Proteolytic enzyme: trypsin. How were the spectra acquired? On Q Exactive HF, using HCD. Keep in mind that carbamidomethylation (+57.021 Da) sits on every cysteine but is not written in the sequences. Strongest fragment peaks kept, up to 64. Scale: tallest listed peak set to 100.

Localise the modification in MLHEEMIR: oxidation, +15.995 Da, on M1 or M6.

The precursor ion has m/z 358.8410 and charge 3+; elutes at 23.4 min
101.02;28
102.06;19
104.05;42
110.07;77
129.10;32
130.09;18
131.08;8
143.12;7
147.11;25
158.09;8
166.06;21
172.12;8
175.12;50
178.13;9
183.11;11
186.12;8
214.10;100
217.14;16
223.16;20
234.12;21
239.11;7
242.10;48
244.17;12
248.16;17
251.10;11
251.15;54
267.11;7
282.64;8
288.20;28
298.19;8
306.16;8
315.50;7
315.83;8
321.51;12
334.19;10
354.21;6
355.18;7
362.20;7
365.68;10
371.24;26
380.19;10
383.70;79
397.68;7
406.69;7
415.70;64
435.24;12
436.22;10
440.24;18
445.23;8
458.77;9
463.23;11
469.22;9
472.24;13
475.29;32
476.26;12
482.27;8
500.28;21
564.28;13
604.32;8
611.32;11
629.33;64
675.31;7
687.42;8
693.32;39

The position is M6, as in MLHEEM(+15.99)IR. Fits M6, not M1: y(6)²⁺ at 415.70, y(4) at 564.28 and y(5) at 693.32.

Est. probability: 99%
Annotation: [(102.06, "imm. E"), (104.05, "imm. M"), (110.07, "imm. H"), (158.09, "y(1)-NH3"), (175.12, "y(1)"), (217.14, "a(2)"), (282.64, "y(4)²⁺"), (288.20, "y(2)"), (371.24, "y(3)-CH4SO"), (380.19, "internal LHE"), (383.70, "y(6)-CH4SO²⁺"), (406.69, "y(6)-H2O²⁺"), (415.70, "y(6)²⁺"), (435.24, "y(3)"), (440.24, "y(7)-CH4SO²⁺"), (463.23, "y(7)-H2O²⁺"), (472.24, "y(7)²⁺"), (500.28, "y(4)-CH4SO"), (564.28, "y(4)"), (629.33, "y(5)-CH4SO"), (675.31, "y(5)-H2O"), (693.32, "y(5)")]